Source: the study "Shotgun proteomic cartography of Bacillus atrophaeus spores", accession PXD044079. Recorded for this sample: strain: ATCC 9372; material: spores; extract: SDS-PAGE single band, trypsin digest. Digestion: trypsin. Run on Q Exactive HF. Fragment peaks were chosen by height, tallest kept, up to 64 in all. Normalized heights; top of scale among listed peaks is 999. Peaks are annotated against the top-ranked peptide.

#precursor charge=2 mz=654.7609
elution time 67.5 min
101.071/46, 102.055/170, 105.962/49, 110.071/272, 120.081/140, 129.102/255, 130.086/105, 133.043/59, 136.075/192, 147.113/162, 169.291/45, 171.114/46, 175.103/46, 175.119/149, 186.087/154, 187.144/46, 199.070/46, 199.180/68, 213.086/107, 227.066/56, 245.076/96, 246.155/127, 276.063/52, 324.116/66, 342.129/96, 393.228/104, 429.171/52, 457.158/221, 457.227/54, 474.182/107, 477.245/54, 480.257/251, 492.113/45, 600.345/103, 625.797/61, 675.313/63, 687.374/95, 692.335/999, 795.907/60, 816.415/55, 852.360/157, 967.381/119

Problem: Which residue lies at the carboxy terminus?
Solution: Arginine, i.e. R.

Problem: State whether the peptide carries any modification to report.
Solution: Yes; cyclisation to pyroglutamate on the N-terminus and carbamidomethylation on C5.

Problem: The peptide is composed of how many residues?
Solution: Length: 11 residues.

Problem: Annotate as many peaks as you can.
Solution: 175.119: y1; 246.155: y2; 393.228: y3; 480.257: y4; 692.335: y6; 852.360: y7; 967.381: y8; 213.086: b2; 342.129: b3; 457.158: b4; 675.313: y6-NH3; 324.116: b3-H2O; 227.066: int ED-H2O; 245.076: int ED; 276.063: int DC[+57.0215]; 101.071: Q immonium; 102.055: E immonium; 120.081: F immonium; 133.043: C(cam) immonium

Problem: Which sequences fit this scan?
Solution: [-17.0265]-QTEDC[+57.0215]PDSFAR, 99%

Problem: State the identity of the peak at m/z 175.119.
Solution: Ion y1 is the peak at m/z 175.119: the last residue (R), charge 1+.

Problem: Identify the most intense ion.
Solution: m/z 692.335, ion y6, the last 6 residues (PDSFAR), charge 1+.